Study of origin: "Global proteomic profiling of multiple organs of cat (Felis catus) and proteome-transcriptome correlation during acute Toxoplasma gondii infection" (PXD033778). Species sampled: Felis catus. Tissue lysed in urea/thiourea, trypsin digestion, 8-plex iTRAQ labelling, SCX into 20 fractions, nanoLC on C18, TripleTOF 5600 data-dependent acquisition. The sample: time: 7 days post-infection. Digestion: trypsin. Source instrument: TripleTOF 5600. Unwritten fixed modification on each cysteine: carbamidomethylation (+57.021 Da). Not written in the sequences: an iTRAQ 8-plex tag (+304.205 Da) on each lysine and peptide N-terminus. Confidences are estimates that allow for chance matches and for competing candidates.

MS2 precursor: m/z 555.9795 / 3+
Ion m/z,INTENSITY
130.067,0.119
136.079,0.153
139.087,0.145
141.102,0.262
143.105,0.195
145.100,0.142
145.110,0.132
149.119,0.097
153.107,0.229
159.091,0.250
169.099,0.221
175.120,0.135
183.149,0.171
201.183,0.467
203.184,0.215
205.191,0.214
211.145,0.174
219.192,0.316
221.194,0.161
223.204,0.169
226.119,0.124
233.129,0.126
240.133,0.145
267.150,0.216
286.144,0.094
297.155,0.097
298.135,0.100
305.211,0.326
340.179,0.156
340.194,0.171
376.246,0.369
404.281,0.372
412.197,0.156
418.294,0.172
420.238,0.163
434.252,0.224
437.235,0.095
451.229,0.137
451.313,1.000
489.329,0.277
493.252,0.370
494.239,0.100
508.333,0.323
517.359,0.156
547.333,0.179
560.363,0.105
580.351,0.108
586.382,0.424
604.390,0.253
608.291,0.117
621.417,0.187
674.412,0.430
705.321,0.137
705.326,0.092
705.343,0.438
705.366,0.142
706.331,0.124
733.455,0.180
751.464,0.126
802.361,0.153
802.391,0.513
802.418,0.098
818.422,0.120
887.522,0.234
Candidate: VLSFIPPDGNFR (prob. 99%)
Mass error: -1.6 ppm; From protein: AP-3 complex subunit mu-1 (AP3M1, A0ABI7ZZJ7); Location: 260-271; Protein's organism: Felis catus; Precursor neutral mass: 1664.917 Da
What each peak is:
* 175.120 = y1
* 493.252 = y4
* 705.326 = y6
* 802.391 = y7
* 404.281 = b1
* 517.359 = b2
* 604.390 = b3
* 751.464 = b4
* 586.382 = b3-H2O
* 733.455 = b4-H2O
* 305.211 = tag ion